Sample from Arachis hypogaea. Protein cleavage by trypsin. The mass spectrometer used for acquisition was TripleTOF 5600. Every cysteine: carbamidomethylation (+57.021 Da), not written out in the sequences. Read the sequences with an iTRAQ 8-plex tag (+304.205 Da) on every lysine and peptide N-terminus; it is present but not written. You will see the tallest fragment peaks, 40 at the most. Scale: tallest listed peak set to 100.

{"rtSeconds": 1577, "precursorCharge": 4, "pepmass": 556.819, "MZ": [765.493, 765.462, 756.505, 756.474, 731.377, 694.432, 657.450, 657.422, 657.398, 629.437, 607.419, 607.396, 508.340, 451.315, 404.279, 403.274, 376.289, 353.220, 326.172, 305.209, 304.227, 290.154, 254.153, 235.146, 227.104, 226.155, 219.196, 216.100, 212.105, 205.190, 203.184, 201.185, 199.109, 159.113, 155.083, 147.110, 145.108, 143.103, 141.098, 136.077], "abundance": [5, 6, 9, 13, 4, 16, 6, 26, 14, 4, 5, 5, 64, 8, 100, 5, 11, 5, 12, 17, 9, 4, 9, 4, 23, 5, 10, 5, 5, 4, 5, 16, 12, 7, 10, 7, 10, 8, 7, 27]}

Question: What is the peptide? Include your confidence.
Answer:
  VPGVVYTNPEVASVGK, 99%

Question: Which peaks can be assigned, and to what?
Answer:
- 136.077: imm Y
- 155.083: int. PG
- 199.109: int. PE-CO
- 227.104: int. PE
- 305.209: cleaved tag
- 326.172: int. PEV
- 353.220: int. PGVV
- 376.289: a1
- 404.279: b1
- 451.315: y1
- 508.340: y2
- 607.419: y3
- 657.422: b4
- 694.432: y4
- 756.505: b5
- 765.462: y5